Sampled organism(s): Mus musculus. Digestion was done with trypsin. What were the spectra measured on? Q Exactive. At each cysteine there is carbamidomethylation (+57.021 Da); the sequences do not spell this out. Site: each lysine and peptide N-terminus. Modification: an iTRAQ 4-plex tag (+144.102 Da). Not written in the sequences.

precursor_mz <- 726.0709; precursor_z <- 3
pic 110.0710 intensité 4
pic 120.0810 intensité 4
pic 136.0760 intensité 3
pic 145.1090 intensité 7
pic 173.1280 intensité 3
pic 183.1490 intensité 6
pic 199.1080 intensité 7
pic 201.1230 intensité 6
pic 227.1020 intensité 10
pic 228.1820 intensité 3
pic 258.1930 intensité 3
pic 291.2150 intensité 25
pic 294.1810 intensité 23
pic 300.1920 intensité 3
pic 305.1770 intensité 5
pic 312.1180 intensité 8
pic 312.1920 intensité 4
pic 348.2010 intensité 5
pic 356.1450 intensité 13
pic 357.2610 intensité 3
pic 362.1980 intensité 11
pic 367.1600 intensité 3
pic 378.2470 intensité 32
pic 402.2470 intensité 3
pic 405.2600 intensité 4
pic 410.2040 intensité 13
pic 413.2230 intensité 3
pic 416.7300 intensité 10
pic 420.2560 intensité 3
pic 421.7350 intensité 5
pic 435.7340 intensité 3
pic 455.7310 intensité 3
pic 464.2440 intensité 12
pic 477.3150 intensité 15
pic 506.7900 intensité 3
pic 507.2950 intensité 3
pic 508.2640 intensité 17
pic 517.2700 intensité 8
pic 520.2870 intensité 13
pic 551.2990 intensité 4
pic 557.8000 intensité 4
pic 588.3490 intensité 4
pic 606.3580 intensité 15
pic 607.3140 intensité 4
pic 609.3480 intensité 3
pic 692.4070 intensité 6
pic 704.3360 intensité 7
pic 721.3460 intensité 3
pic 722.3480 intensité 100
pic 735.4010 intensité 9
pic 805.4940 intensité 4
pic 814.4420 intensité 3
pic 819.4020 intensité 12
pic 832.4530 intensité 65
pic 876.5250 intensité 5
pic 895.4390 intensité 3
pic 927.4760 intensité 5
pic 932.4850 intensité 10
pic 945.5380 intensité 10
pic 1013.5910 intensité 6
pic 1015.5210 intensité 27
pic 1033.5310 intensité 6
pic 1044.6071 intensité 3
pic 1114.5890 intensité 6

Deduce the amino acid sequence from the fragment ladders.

The precursor, m/z 726.0709 with charge state 3+, has neutral mass 2175.191 Da.

The y-ion series, read from the C-terminus, with a start of 19.018 (water plus a proton):
y1 291.2150: +272.1972 = K(+144.10)
y2 378.2470: +87.0320 = S
y3 477.3150: +99.0680 = V
y4 606.3580: +129.0430 = E
y5 735.4010: +129.0430 = E
y6 832.4530: +97.0520 = P
y7 945.5380: +113.0850 = L/I
y8 1044.6071: +99.0691 = V
MH+ minus the last y ion: 1131.59 = a stretch that the mass alone does not identify

b series, reading in from the N-terminus, initial value a proton (1.007):
b1 258.1930: +257.1857 = L/I with the terminal +144.10
b2 405.2600: +147.0670 = F
b3 520.2870: +115.0270 = D
b5 722.3480: +202.0610 = tentatively A + M, or D + S, order unknown
b6 819.4020: +97.0540 = P
b7 932.4850: +113.0830 = L/I
b8 1033.5310: +101.0460 = T

From b 1033.5310, y 1044.6071 and the neutral mass: 99.07 = V

So far the sequence reads LFD[202.0610 Da]PLTVVLPEEVSK, with masses in place of the unread parts. L is written for L/I.

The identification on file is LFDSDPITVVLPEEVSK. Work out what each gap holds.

SD accounts for the 202.0610 gap (calc. 202.059).
Peptide mass: 2175.192 Da (calculated).

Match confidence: secure, 99%
Peak assignments:
- b5, 722.3480
- y6, 832.4530
- y2, 378.2470
- b8-H2O, 1015.5210
- y1, 291.2150
- PIT-H2O internal, 294.1810
- y4, 606.3580
- y3, 477.3150
- b3, 520.2870
- PEE internal, 356.1450
- b6, 819.4020
- b7, 932.4850
- y7, 945.5380
- y6++, 416.7300
- PE internal, 227.1020
- y5, 735.4010
- PE-CO internal, 199.1080
- tag ion, 145.1090
- b5-H2O, 704.3360
- TV internal, 201.1230
- b8, 1033.5310
- b9-H2O, 1114.5890
- y4-H2O, 588.3490
- imm F, 120.0810
- b2, 405.2600
- PIT internal, 312.1920
- y8, 1044.6071
- y6-H2O, 814.4420
- b1, 258.1930
- TV-CO internal, 173.1280
- TVV internal, 300.1920